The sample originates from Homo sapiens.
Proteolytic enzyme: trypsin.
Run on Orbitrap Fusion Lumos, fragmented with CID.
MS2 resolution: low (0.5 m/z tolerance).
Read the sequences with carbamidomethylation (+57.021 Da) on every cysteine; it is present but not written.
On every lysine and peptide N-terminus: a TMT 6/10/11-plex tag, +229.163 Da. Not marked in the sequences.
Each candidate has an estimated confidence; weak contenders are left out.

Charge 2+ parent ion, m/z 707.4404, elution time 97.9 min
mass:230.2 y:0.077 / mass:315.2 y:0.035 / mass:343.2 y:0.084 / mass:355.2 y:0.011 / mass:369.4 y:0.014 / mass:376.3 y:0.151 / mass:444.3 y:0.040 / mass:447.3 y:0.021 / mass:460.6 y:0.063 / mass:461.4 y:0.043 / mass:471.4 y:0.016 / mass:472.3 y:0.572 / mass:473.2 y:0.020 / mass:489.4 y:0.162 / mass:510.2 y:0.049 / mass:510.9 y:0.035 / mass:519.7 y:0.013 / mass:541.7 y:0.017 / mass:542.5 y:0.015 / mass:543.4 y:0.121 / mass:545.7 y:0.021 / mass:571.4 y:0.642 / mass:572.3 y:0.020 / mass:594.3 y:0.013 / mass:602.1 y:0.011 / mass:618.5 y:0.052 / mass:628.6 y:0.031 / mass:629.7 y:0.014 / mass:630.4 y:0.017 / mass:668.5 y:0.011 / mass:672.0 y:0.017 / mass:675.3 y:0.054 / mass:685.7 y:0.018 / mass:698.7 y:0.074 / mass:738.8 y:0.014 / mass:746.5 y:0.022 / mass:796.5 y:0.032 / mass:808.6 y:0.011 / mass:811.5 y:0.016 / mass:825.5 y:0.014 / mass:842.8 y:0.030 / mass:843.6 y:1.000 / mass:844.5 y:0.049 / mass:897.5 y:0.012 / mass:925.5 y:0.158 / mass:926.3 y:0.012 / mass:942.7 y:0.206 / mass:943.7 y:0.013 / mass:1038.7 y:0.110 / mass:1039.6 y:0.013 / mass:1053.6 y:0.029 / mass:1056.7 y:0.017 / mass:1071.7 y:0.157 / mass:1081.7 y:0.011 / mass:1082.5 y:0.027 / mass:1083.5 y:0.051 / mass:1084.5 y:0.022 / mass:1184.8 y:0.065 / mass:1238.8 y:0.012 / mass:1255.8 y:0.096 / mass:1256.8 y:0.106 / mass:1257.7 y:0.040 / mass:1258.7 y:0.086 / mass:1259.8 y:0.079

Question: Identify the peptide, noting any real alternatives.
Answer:
1) LEVPQEIK [high]

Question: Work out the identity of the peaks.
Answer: 843.6 is y5, 571.4 is b3, 472.3 is b2, 942.7 is y6, 489.4 is y2, 925.5 is b6, 1071.7 is y7, 376.3 is y1, 543.4 is a3, 1038.7 is b7, 343.2 is b1, 698.7 is precursor-H2O++, 618.5 is y3, 844.5 is y5 isotope, 444.3 is a2, 315.2 is a1, 796.5 is b5, 1053.6 is y7-H2O, 746.5 is y4, 572.3 is b3 isotope, 473.2 is b2 isotope, 943.7 is y6 isotope, 1039.6 is b7 isotope